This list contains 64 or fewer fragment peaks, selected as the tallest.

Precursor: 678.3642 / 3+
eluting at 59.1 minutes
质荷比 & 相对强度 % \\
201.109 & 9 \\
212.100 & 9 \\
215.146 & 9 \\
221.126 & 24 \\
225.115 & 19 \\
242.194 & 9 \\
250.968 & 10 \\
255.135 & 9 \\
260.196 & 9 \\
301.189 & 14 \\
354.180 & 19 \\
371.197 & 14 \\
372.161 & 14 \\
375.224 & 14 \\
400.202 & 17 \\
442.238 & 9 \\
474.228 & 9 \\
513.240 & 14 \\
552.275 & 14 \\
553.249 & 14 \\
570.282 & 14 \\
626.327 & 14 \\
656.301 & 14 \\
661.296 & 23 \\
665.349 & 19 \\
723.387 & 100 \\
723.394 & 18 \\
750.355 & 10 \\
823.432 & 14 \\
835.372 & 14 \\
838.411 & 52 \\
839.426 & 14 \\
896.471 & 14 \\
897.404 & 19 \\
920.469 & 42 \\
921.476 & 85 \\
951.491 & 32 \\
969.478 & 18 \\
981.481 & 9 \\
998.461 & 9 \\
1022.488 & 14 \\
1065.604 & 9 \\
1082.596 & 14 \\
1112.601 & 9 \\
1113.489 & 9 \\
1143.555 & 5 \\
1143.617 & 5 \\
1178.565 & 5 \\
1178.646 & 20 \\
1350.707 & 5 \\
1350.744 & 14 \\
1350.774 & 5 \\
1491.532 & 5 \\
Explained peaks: 626.327: y5; 723.387: y6; 838.411: y7; 951.491: y8; 1178.646: y11; 1350.707: y13; 896.471: y17²⁺; 371.197: b3; 442.238: b4; 570.282: b5; 1082.596: b11; 723.394: y14-H2O²⁺; 823.432: y16-NH3²⁺; 552.275: b5-H2O; 665.349: b6-H2O; 921.476: b18-NH3²⁺
Best match: QLEAQIATGGLIDPINSHR
Certainty: firm
Theoretical neutral mass: 2032.0702 Da | Precursor error: +0.3 ppm | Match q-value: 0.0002 | Observed mass: 2032.071 Da

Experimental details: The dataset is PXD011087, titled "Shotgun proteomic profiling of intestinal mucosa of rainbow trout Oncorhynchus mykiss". The sample under study is from Oncorhynchus mykiss. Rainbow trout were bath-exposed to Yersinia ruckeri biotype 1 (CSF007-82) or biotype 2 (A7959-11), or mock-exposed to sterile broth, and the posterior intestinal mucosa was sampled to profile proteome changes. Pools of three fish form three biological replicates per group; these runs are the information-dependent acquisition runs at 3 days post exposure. The sample: material: posterior intestinal mucosa; treatment: mock exposure (sterile tryptic soya broth); time: 3 days post exposure; extract: FASP tryptic digest. Digestion of the proteins employed trypsin. Instrument = TripleTOF 5600.